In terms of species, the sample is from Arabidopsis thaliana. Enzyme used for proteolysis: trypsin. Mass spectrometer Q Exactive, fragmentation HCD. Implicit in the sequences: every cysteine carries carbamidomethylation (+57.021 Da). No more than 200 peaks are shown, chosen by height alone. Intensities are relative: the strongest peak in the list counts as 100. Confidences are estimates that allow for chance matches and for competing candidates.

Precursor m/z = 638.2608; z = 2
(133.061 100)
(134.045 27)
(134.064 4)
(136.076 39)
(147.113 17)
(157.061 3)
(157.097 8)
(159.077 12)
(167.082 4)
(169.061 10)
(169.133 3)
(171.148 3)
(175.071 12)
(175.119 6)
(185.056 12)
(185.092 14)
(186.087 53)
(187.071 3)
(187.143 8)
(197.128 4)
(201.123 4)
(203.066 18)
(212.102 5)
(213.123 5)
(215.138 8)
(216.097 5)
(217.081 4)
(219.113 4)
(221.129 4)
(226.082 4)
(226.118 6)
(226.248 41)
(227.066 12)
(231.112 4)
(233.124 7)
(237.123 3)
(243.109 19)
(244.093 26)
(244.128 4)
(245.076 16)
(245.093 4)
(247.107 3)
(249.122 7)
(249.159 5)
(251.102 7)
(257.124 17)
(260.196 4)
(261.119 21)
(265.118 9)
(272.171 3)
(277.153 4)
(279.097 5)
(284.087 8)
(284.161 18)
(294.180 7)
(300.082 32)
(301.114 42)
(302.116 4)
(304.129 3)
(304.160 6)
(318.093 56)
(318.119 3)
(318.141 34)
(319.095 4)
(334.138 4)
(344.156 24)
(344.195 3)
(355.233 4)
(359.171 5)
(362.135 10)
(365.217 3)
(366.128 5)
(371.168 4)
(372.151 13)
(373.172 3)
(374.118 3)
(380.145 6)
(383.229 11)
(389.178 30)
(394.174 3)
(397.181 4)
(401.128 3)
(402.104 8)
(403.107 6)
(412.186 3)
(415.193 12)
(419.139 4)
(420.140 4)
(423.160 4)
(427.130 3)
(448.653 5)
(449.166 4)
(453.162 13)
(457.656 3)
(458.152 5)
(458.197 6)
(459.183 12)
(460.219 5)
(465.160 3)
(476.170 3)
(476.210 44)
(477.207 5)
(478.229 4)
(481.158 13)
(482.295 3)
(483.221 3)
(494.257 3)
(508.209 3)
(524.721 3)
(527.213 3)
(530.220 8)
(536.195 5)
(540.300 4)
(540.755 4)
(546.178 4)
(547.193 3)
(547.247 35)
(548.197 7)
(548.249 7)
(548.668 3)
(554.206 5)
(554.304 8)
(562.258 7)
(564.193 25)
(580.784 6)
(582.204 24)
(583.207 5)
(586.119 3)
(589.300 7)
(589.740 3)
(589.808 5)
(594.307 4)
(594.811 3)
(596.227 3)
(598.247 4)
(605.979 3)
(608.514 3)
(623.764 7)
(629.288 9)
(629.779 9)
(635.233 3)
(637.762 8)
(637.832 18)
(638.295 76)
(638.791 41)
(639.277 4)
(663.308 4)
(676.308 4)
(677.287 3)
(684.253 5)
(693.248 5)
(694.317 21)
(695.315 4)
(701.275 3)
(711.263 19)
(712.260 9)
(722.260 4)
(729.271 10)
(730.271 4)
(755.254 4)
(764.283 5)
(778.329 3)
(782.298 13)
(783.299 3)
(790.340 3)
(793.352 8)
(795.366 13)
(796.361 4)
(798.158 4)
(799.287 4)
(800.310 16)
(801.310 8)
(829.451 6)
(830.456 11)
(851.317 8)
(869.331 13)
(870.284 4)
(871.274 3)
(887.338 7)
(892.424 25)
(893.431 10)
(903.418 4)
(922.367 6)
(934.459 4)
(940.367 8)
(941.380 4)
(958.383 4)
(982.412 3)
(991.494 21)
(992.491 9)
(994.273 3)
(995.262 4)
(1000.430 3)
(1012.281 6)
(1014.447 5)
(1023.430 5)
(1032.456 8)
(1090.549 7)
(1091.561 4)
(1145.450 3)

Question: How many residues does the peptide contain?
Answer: 12 residues.

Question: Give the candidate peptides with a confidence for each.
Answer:
* DSDYTFASAGQN - secure

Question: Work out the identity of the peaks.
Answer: y1 133.061, y1 isotope 134.064, immonium Y 136.076, internal AS 159.077, a2 175.071, b2-H2O 185.056, internal GQ 186.087, b2 203.066, internal SAG 216.097, internal FA 219.113, internal TF-CO 221.129, internal TF-H2O 231.112, internal YT-CO 237.123, y2-H2O 243.109, y2-NH3 244.093, internal YT-H2O 247.107, internal TF 249.122, internal DY-CO 251.102, internal AGQ 257.124, y2 261.119, internal YT 265.118, internal DY 279.097, b3-H2O 300.082, y3-NH3 301.114, y3-NH3 isotope 302.116, b3 318.093, y3 318.141, b3 isotope 319.095, internal SAGQ 344.156, internal DYT-H2O 362.135, internal SDY 366.128, y4-H2O 371.168, y4-NH3 372.151, internal DYT 380.145, y4 389.178, internal YTF-H2O 394.174, internal YTF 412.186, a4 453.162, y5-H2O 458.197, y5-NH3 459.183, y5 476.210, b4 481.158, internal YTFA 483.221, internal DYTF 527.213, y6-NH3 530.220, y6 547.247, y6 isotope 548.249, a5 554.206, b5-H2O 564.193, b5 582.204, b5 isotope 583.207, y7-H2O 676.308, y7-NH3 677.287, y7 694.317, y7 isotope 695.315, a6 701.275, b6-H2O 711.263, b6-H2O isotope 712.260, b6 729.271, b6 isotope 730.271, y8-NH3 778.329, b7-H2O 782.298, b7-H2O isotope 783.299, y8 795.366, b7 800.310, b7 isotope 801.310, b8-H2O 869.331, b8 887.338, b9-H2O 940.367, b9 958.383

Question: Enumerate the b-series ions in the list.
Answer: b2, b3, b4, b5, b6, b7, b8 and b9.

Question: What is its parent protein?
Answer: CLIP-associated protein (CLASP, Q8RWY6), residues 1125 to 1136 (other genes whose proteins hold it: 2).

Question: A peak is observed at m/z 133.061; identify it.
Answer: m/z 133.061 is labelled y1, which refers to the last residue (N), charge 1+.

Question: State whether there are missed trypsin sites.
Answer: No missed cleavages.